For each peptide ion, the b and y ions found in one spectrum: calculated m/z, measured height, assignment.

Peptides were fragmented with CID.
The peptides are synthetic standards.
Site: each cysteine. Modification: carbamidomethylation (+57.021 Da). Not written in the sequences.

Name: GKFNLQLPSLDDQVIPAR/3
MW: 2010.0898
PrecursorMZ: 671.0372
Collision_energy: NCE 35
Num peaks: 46
224.121 1 b(4)(2+)
228.650 2 y(4)(2+)
246.156 1 y(2)
278.184 1 y(5)(2+)
333.192 2 b(3)
342.214 6 y(6)(2+)
343.209 48 y(3)
399.727 2 y(7)(2+)
401.235 4 b(7)(2+)
447.235 3 b(4)
456.293 59 y(4)
457.241 15 y(8)(2+)
493.277 2 b(9)(2+)
513.783 5 y(9)(2+)
549.819 7 b(10)(2+)
555.361 31 y(5)
557.299 12 y(10)(2+)
560.319 10 b(5)
605.825 100 y(11)(2+)
607.332 28 b(11)(2+)
662.367 79 y(12)(2+)
664.846 15 b(12)(2+)
683.420 8 y(6)
688.378 19 b(6)
726.396 5 y(13)(2+)
728.875 14 b(13)(2+)
778.409 48 b(14)(2+)
782.938 7 y(14)(2+)
798.447 8 y(7)
801.462 54 b(7)
834.951 41 b(15)(2+)
839.960 2 y(15)(2+)
883.478 27 b(16)(2+)
898.515 4 b(8)
913.474 13 y(8)
913.494 13 y(16)(2+)
918.996 7 b(17)(2+)
977.541 3 y(17)(2+)
985.547 3 b(9)
1026.558 4 y(9)
1098.631 5 b(10)
1113.590 2 y(10)
1210.643 2 y(11)
1213.658 3 b(11)
1328.684 1 b(12)
1451.785 1 y(13)

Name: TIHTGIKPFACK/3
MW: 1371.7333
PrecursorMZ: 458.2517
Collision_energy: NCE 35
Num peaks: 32
147.113 2 y(1)
189.594 1 y(3)(2+)
215.139 6 b(2)
227.126 1 b(4)(2+)
263.128 1 y(4)(2+)
307.143 1 y(2)
311.655 27 y(5)(2+)
312.179 27 b(6)(2+)
352.198 7 b(3)
375.702 3 y(6)(2+)
376.227 3 b(7)(2+)
378.181 2 y(3)
424.753 4 b(8)(2+)
432.244 3 y(7)(2+)
453.246 1 b(4)
460.755 1 y(8)(2+)
498.287 1 b(9)(2+)
510.267 1 b(5)
511.279 26 y(9)(2+)
525.249 4 y(4)
533.806 1 b(10)(2+)
579.808 100 y(10)(2+)
613.821 4 b(11)(2+)
622.302 25 y(5)
623.351 16 b(6)
636.350 3 y(11)(2+)
750.397 1 y(6)
751.446 4 b(7)
863.481 1 y(7)
920.502 2 y(8)
1021.550 1 y(9)
1066.604 1 b(10)

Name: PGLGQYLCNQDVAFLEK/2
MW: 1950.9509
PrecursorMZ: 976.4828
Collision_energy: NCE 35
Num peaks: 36
276.155 1 y(2)
325.187 4 b(4)
389.239 24 y(3)
453.246 22 b(5)
475.253 1 y(8)(2+)
532.275 1 y(9)(2+)
536.308 44 y(4)
607.345 51 y(5)
612.290 1 y(10)(2+)
616.309 23 b(6)
706.413 69 y(6)
729.393 42 b(7)
750.364 3 y(12)(2+)
814.393 3 y(13)(2+)
821.440 33 y(7)
842.904 2 y(14)(2+)
889.424 25 b(8)
899.446 21 y(15)(2+)
927.956 10 y(16)(2+)
949.499 19 y(8)
1003.467 15 b(9)
1063.542 48 y(9)
1131.525 17 b(10)
1223.573 100 y(10)
1246.552 84 b(11)
1336.657 85 y(11)
1345.620 35 b(12)
1416.658 43 b(13)
1499.720 48 y(12)
1563.726 29 b(14)
1627.778 4 y(13)
1676.810 13 b(15)
1684.800 14 y(14)
1797.884 1 y(15)
1805.853 15 b(16)
1854.906 1 y(16)

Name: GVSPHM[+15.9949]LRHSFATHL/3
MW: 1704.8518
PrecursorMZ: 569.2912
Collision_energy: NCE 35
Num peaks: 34
221.126 1 y(4)(2+)
244.129 4 b(3)
269.161 3 y(2)
313.142 1 b(6)(2+)
338.177 1 y(6)(2+)
341.182 2 b(4)
370.208 1 y(3)
406.706 2 y(7)(2+)
441.246 2 y(4)
478.241 1 b(5)
484.757 3 y(8)(2+)
516.264 14 b(9)(2+)
541.299 100 y(9)(2+)
588.314 2 y(5)
614.816 7 y(10)(2+)
625.276 1 b(6)
633.314 2 b(11)(2+)
668.833 3 b(12)(2+)
675.346 4 y(6)
683.346 6 y(11)(2+)
719.356 13 b(13)(2+)
731.872 37 y(12)(2+)
738.360 2 b(7)
775.388 35 y(13)(2+)
787.886 11 b(14)(2+)
812.405 1 y(7)
824.922 1 y(14)(2+)
894.461 1 b(8)
968.506 1 y(8)
1031.520 1 b(9)
1081.590 1 y(9)
1118.552 1 b(10)
1228.625 1 y(10)
1437.706 1 b(13)

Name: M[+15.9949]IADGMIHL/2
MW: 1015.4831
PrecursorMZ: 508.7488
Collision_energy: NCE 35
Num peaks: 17
257.146 1 y(4)(2+)
261.127 33 b(2)
269.161 13 y(2)
332.164 20 b(3)
343.171 1 y(6)(2+)
382.245 13 y(3)
435.231 5 y(8)(2+)
443.202 100 b(8)(2+)
447.191 8 b(4)
513.285 1 y(4)
570.307 14 y(5)
635.253 6 b(6)
685.334 32 y(6)
748.337 6 b(7)
756.371 84 y(7)
869.455 3 y(8)
885.396 18 b(8)